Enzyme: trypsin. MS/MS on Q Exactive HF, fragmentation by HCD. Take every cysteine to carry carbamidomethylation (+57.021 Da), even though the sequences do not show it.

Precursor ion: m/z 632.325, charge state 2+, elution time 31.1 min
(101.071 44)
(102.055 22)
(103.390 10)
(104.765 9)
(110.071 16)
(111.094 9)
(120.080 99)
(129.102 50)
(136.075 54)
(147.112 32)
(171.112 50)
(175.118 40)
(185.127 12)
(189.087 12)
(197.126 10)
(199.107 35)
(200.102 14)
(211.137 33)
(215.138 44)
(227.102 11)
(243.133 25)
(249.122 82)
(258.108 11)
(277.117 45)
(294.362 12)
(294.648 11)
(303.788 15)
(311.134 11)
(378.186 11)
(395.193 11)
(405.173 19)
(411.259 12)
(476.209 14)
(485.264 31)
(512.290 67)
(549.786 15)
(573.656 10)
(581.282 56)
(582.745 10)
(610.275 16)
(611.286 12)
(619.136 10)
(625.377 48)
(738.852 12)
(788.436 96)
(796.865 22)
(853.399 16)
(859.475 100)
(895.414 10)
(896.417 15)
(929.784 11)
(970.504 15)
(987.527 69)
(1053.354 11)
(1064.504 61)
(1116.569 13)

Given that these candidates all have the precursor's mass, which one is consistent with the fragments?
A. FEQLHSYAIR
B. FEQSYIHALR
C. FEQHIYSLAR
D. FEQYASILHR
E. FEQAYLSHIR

E, which is FEQAYLSHIR. Matched fragment ions of the b and y series: 6 for A, 6 for B, 6 for C, 7 for D and 10 for E.

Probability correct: 0.99
What each peak is: imm. Q at 101.07 | imm. E at 102.06 | imm. H at 110.07 | imm. F at 120.08 | imm. Y at 136.08 | y1 at 175.12 | int. QA at 200.10 | a2 at 249.12 | int. EQ at 258.11 | b2 at 277.12 | b3 at 405.17 | b4 at 476.21 | y8-H2O++ at 485.26 | y4 at 512.29 | y9-H2O++ at 549.79 | y5 at 625.38 | y6 at 788.44 | y7 at 859.48 | y8-NH3 at 970.50 | y8 at 987.53 | y9 at 1116.57